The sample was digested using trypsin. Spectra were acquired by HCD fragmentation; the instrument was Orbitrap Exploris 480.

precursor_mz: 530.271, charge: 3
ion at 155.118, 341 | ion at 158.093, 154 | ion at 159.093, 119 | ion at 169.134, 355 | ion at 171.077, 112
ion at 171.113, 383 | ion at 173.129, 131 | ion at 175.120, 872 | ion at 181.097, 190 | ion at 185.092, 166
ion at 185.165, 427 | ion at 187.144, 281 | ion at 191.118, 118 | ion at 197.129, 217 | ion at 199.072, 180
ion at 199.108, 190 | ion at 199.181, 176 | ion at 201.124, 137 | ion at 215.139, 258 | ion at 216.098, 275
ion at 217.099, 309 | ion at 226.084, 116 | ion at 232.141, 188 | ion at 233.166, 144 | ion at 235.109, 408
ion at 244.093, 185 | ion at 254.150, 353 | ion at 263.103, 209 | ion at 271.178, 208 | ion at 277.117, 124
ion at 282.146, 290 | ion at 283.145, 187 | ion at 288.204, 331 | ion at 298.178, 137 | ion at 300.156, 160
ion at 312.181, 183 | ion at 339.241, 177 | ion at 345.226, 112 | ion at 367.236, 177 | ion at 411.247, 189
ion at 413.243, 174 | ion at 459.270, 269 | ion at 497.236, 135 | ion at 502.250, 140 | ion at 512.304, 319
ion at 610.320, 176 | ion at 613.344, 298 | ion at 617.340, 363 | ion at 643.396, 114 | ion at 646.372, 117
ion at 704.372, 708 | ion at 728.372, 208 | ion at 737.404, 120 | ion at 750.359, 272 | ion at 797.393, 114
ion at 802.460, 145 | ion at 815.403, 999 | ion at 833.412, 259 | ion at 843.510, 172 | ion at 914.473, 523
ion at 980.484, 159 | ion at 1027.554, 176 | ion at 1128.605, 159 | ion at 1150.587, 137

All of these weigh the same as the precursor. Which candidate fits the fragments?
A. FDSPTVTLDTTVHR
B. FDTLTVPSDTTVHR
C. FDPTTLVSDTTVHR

C

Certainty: 99%
Assigned peaks:
158.093 → y1-NH3
175.120 → y1
235.109 → a2
263.103 → b2
282.146 → PTT-H2O internal
300.156 → PTT internal
312.181 → y2
411.247 → y3
413.243 → PTTL internal
613.344 → y5
728.372 → y6
797.393 → y7-H2O
815.403 → y7
914.473 → y8
1027.554 → y9
1128.605 → y10